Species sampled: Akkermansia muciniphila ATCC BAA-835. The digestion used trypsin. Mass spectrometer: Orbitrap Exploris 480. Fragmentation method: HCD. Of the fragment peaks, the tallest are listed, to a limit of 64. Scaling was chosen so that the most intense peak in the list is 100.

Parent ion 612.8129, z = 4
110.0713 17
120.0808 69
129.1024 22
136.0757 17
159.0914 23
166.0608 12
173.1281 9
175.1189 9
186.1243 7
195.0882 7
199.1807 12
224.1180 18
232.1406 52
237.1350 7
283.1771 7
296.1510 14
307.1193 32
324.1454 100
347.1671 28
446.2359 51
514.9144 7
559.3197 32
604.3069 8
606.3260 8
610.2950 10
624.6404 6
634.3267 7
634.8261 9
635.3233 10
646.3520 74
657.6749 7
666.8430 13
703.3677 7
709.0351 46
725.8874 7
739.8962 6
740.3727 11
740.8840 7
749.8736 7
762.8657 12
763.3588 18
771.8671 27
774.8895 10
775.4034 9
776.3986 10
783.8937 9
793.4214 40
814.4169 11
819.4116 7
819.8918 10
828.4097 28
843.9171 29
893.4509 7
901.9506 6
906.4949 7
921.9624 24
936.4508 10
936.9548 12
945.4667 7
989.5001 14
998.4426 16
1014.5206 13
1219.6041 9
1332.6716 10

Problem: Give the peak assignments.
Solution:
ion	m/z
immonium H	110.0713
immonium F	120.0808
immonium Y	136.0757
immonium W	159.0914
y1+	175.1189
int. GK	186.1243
y2+	232.1406
int. PGK	283.1771
a2+	296.1510
b2+	324.1454
y3+	347.1671
y4+	446.2359
b14+++	514.9144
y5+	559.3197
y6+	646.3520
y18+++	657.6749
y20+++	709.0351
y13-H2O++	740.8840
b14-H2O++	762.8657
b14-NH3++	763.3588
b14++	771.8671
y7-H2O+	775.4034
y7-NH3+	776.3986
y7+	793.4214
b15-NH3++	819.8918
b15++	828.4097
y15++	843.9171
y16++	893.4509
b16++	901.9506
y17++	921.9624
b17-H2O++	936.4508
b17-NH3++	936.9548
b17++	945.4667
y19++	1014.5206

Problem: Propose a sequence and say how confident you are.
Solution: WHPGKGVGMGRDYTIFSLVDGR
How sure: confident